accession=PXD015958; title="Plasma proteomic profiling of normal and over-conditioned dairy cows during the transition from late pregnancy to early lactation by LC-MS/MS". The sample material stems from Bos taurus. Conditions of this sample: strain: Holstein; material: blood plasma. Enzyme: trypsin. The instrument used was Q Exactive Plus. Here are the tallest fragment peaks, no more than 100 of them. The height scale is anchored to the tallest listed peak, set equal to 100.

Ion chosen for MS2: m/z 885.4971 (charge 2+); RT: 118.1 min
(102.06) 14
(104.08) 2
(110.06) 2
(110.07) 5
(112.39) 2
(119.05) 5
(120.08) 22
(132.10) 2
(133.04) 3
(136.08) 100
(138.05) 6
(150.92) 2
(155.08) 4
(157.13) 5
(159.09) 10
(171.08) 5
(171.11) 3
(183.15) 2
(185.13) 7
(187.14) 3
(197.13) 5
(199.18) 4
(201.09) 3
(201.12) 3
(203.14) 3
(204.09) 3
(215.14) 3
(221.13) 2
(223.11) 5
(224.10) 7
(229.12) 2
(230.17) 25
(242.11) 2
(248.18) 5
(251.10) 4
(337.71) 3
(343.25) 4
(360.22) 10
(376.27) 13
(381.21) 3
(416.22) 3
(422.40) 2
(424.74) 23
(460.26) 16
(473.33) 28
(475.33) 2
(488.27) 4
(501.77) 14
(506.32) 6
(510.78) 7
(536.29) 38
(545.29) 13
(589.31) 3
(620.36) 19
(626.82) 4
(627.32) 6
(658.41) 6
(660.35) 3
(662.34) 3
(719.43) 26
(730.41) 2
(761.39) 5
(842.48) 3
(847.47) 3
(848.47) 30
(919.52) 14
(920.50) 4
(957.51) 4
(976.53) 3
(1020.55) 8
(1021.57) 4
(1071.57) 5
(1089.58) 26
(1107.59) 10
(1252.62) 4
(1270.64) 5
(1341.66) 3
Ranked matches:
- (tmt)-LYNVEATSYALLAL (0.99)
Modifications: a TMT 6/10/11-plex tag on the N-terminus; Elemental formula: C80[13C]4H133N16[15N]O24; Precursor mass error: -1.0 ppm; Matched intensity: 46%; Backbone bonds with an ion: 12 of 13; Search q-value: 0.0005; Specificity: one end was not made by the enzyme
Annotation: 102.06 [imm(E)], 132.10 [y1], 136.08 [imm(Y)], 185.13 [y2-H2O], 203.14 [y2], 230.17 [whole tag], 343.25 [b1], 506.32 [b2], 620.36 [b3], 719.43 [b4], 848.47 [b5], 919.52 [b6], 1020.55 [b7], 1089.58 [b8-H2O], 1107.59 [b8], 1252.62 [b9-H2O], 1270.64 [b9], 1341.66 [b10]